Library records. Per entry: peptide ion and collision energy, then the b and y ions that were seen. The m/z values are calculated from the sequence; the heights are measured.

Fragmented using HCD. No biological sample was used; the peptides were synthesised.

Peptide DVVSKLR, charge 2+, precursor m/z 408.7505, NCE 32
    175.119 : 27 <y(1)>
    215.103 : 34 <b(2)>
    252.169 : 5 <y(4)^2>
    288.203 : 8 <y(2)>
    301.703 : 16 <y(5)^2>
    314.171 : 2 <b(3)>
    351.237 : 4 <y(6)^2>
    416.298 : 11 <y(3)>
    503.330 : 92 <y(4)>
    602.398 : 100 <y(5)>

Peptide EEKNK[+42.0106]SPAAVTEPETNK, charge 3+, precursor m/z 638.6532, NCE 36
    147.113 : 3 <y(1)>
    259.092 : 3 <b(2)>
    261.156 : 10 <y(2)>
    294.653 : 8 <y(5)^2>
    362.203 : 22 <y(3)>
    379.688 : 3 <b(6)^2>
    428.214 : 3 <b(7)^2>
    463.733 : 4 <b(8)^2>
    491.246 : 6 <y(4)>
    499.251 : 6 <b(9)^2>
    501.230 : 3 <b(4)>
    588.299 : 100 <y(5)>
    671.336 : 4 <b(5)>
    717.341 : 11 <y(6)>
    758.368 : 11 <b(6)>
    818.389 : 46 <y(7)>
    917.457 : 18 <y(8)>
    926.458 : 3 <b(8)>
    988.495 : 18 <y(9)>
    997.495 : 7 <b(9)>
    1059.532 : 5 <y(10)>
    1156.584 : 4 <y(11)>

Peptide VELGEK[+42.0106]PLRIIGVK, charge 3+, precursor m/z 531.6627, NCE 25
    229.118 : 21 <b(2)>
    342.202 : 2 <b(3)>
    448.308 : 1 <y(8)^2>
    533.361 : 4 <y(9)^2>
    597.882 : 3 <y(10)^2>
    626.393 : 35 <y(11)^2>
    682.935 : 100 <y(12)^2>
    747.456 : 22 <y(13)^2>

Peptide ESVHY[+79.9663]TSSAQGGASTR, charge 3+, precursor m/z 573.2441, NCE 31
    175.119 : 3 <y(1)>
    276.167 : 3 <y(2)>
    338.672 : 3 <y(7)^2>
    363.199 : 14 <y(3)>
    399.147 : 3 <b(6)^2>
    434.236 : 8 <y(4)>
    453.209 : 3 <b(4)>
    486.179 : 2 <b(8)^2>
    491.257 : 23 <y(5)>
    548.279 : 100 <y(6)>
    614.238 : 2 <b(11)^2>
    676.337 : 29 <y(7)>
    696.239 : 4 <b(5)>
    747.374 : 3 <y(8)>
    797.287 : 6 <b(6)>
    834.406 : 2 <y(9)>
    884.319 : 6 <b(7)>
    971.351 : 8 <b(8)>
    1042.388 : 6 <b(9)>